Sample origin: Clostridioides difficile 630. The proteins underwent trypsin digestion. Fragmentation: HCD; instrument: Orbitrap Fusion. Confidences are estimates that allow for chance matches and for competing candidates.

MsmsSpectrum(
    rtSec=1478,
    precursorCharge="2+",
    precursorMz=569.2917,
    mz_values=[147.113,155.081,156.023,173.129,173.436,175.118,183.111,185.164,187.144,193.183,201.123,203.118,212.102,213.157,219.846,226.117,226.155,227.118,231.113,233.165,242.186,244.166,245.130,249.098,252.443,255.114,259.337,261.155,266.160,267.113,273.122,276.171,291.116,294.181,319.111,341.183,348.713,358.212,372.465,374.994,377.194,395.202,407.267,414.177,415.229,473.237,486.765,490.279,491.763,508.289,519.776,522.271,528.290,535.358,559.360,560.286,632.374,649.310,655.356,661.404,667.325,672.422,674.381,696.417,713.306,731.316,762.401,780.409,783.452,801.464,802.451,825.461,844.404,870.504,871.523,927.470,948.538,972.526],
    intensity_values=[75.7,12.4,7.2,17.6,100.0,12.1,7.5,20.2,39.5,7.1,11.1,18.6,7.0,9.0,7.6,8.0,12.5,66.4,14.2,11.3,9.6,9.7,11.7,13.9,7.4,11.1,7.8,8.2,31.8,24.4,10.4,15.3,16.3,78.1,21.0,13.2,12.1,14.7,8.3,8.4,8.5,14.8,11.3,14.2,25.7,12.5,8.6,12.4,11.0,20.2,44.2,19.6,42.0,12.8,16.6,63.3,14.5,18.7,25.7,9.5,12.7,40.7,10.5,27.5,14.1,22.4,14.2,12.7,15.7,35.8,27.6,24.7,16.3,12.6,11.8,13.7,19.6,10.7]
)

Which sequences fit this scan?
(+42.01)-M(+15.99)FEHKIFK
Confidence: almost certain

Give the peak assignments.
294.181 y2; 147.113 y1; 560.286 precursor-H2O^2; 672.422 y5; 801.464 y6; 731.316 b5; 319.111 b2-H2O; 508.289 int EHKI; 948.538 y7; 844.404 b6; 783.452 y6-H2O; 276.171 y2-H2O; 395.202 int EHK; 414.177 int FEH; 713.306 b5-H2O; 927.470 b7-CH4SO; 535.358 y4; 780.409 b6-CH4SO; 667.325 b5-CH4SO; 407.267 y3; 273.122 b2-CH4SO; 377.194 int EHK-H2O

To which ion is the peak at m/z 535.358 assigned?
What appears at m/z 535.358 is y4, namely the last 4 residues (KIFK), charge 1+.